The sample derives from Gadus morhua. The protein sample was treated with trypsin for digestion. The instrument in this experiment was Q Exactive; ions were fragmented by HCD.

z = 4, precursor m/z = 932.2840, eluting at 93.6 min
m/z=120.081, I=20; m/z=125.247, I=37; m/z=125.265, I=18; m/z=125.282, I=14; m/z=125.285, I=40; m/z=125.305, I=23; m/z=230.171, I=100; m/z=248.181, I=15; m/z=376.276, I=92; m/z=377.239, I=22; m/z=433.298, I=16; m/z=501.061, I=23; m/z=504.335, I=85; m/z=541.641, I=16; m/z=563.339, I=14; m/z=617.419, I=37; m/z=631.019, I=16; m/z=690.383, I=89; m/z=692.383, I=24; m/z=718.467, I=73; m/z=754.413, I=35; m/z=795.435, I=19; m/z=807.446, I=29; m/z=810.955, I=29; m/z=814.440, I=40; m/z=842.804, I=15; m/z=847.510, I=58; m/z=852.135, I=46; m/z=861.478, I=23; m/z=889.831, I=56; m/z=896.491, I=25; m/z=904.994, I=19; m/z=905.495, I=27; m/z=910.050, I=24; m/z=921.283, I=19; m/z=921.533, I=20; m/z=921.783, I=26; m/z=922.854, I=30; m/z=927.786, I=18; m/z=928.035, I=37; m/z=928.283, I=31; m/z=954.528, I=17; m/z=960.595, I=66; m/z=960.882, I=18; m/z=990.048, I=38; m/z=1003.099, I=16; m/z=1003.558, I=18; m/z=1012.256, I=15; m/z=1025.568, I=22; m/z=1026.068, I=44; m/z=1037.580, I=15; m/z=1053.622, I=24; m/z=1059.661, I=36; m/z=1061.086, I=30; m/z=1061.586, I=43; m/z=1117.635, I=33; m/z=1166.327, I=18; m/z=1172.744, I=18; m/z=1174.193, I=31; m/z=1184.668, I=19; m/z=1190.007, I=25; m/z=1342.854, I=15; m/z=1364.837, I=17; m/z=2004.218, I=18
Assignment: none found